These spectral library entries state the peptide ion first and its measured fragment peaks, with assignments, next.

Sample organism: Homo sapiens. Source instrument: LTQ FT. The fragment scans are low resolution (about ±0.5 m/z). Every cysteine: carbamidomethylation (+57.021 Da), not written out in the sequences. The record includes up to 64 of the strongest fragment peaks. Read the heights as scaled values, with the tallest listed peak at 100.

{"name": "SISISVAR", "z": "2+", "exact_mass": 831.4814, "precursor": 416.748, "mz_array": [632.50,407.91,398.22,407.14,399.27,173.03,618.47,619.46,201.05,432.36,174.97,410.33,545.47,329.03,213.13,345.22,387.22,288.23,633.50,328.07,272.12,289.20,371.30,185.15,270.73,353.24,381.45,246.10,373.17,260.11,405.41,178.15,372.13,370.25,620.44,518.82,582.61,404.72,354.30,368.93,225.30,251.17,400.18,517.52,234.17,704.49,410.96,327.02,382.46,539.06,408.85,489.22,576.43,570.57,340.87,447.77,575.00,312.28,401.04,171.27,472.47,316.58,232.34,389.82], "intensity_array": [100,66,33,29,26,16,15,14,13,11,9,8,7,7,7,7,6,6,6,6,5,5,5,5,5,4,4,4,4,3,3,3,3,3,3,3,3,3,3,3,3,2,2,2,2,2,2,2,2,2,2,2,2,2,2,2,2,2,2,2,2,2,2,2], "ann": ["y6","precursor-H2O^2","","","","a2","","","b2","y4","y1","","y5","","","y3","","b3","y6 13C","","","","","","","","","y2","","","","","","","","","","","","","","","","","","","","","","","","","","","","","","","","","","","",""]}
ID confidence: good, 90%

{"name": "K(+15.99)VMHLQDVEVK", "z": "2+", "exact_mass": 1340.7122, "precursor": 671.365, "mz_array": [663.17,856.52,662.42,967.55,653.64,1195.60,1196.75,968.57,1080.82,654.62,792.33,866.53,1081.72,639.50,656.69,868.49,262.08,642.77,660.80,652.05,579.05,876.93,665.67,375.28,600.04,643.64,772.33,582.62,785.50,1080.13,588.94,636.58,858.45,603.46,682.55,526.38,882.33,969.66,612.84,696.29,644.42,448.19,683.46,611.39,604.29,474.64,830.09,829.03,648.85,586.41,743.42,850.31,633.66,533.29,869.47,659.83,564.69,713.30,757.44,889.06,606.31,630.47,802.22,629.53], "intensity_array": [100,77,75,60,57,56,49,38,37,33,32,31,29,26,25,25,23,22,21,18,18,18,18,17,17,17,17,16,16,16,15,15,15,15,14,14,14,13,13,13,12,12,12,11,11,11,11,11,11,11,11,11,11,10,10,10,10,10,10,9,9,9,9,9], "ann": ["","","precursor-H2O^2","y8","","b10","b10 13C","y8 13C","","","","","","","","b7","","","","","","","","y3 or b3","","","","","","","","","","","","","","","","","","","","","","","","","","","","","","","b7 13C","","","","","","","","",""]}
ID confidence: good, 95%